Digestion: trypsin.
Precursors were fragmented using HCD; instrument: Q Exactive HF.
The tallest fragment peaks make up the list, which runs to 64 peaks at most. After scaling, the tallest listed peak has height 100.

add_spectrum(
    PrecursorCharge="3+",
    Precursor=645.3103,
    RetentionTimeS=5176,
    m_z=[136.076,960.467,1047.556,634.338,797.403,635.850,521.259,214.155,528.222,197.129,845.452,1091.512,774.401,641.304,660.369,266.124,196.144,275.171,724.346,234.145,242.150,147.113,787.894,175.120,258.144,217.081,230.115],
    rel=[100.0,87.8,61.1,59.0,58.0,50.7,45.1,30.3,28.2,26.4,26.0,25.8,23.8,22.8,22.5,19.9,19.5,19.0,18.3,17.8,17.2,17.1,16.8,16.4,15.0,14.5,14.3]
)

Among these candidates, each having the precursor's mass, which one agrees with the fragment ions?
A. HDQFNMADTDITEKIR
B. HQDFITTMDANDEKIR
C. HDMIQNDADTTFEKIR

Best fit: B

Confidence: 99%
Peak assignments: 175.12 [y1], 266.12 [b2], 528.22 [b4], 641.30 [b5], 660.37 [y5], 724.35 [b6-H2O], 774.40 [y6], 845.45 [y7], 960.47 [y8], 1091.51 [y9]